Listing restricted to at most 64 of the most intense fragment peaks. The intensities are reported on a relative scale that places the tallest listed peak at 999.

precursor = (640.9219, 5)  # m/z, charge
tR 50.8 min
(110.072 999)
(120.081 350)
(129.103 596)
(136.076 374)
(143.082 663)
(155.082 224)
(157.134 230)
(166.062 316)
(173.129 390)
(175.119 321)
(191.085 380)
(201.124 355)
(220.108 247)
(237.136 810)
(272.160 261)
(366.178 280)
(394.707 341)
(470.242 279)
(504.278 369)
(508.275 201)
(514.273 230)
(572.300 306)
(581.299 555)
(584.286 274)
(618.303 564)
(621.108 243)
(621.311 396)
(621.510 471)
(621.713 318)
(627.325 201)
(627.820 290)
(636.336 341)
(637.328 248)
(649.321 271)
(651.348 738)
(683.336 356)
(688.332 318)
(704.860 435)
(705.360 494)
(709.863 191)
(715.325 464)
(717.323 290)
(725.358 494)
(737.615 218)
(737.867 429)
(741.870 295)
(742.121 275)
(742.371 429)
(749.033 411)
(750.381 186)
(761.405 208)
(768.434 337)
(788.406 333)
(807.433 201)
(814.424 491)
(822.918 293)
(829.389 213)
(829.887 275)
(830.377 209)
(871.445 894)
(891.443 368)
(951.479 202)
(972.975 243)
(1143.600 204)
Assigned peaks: y(1) (175.119); y(4) (504.278); y(5) (651.348); y(6) (788.406); y(6)++ (394.707); y(9)++ (508.275); y(11) (1143.600); y(11)++ (572.300); y(12)++ (636.336); y(13)++ (704.860); y(13)+++ (470.242); y(14)++ (761.405); y(16)++ (891.443); y(17)++ (972.975); y(20)+++ (725.358); y(21)+++ (749.033); y(28)^5 (621.108); b(2) (237.136); b(3) (366.178); b(5) (584.286); b(6) (715.325); b(9)++ (514.273); y(12)-H2O++ (627.325); y(12)-NH3++ (627.820); internal TV-CO (173.129); internal TV (201.124); imm. H (110.072); imm. F (120.081); imm. Y (136.076); y(28)^5 13C (621.311); y(28)^5 13C2 (621.510); y(28)^5 13C3 (621.713); y(13)++ 13C (705.360)
Putative peptide: VHEFAMKLAGATYMEIHQAGGGIHFTVER
Confidence in the match: 99%
Could also be: n/a
Modified residues: none; Elemental formula: C143H218N40O40S2; Monoisotopic mass: 3199.5695 Da; Precursor mass error: +1.1 ppm; Matched intensity: 54%; Cleavages seen: 18 of 28; From protein: Probable imidazolonepropionase (AMDHD1, Q96NU7)

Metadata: The sample is from Homo sapiens. Proteins were digested with trypsin. Tandem mass spectra were obtained by HCD.